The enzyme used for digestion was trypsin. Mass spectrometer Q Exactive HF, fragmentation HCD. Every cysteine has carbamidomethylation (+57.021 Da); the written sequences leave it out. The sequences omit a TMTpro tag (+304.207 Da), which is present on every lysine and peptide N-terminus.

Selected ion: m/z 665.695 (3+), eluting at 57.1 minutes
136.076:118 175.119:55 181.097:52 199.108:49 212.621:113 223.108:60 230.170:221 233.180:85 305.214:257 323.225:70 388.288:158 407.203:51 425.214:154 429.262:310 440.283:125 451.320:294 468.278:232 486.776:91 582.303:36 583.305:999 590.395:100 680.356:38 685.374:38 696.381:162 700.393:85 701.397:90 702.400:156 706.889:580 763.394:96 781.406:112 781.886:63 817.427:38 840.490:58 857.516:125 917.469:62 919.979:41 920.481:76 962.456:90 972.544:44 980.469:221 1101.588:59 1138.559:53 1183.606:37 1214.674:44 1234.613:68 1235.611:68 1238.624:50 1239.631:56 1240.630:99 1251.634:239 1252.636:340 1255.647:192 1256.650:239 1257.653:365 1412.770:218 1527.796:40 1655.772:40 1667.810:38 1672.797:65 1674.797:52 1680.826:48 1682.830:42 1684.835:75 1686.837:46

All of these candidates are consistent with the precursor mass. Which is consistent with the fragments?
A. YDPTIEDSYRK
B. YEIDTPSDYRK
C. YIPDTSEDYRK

Option A. How many b and y ions match? 15 for A, 5 for B and 4 for C.

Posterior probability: 99%
Peak identities: 451.320 -> y1 | 857.516 -> y4 | 429.262 -> y4 2+ | 972.544 -> y5 | 486.776 -> y5 2+ | 1101.588 -> y6 | 1214.674 -> y7 | 1412.770 -> y9 | 706.889 -> y9 2+ | 1527.796 -> y10 | 468.278 -> b1 | 583.305 -> b2 | 680.356 -> b3 | 781.406 -> b4 | 1138.559 -> b7 | 590.395 -> y2-NH3 | 840.490 -> y4-NH3 | 763.394 -> b4-H2O | 440.283 -> a1 | 181.097 -> int PT-H2O | 199.108 -> int PT | 407.203 -> int SYR | 136.076 -> imm. Y | 305.214 -> tag ion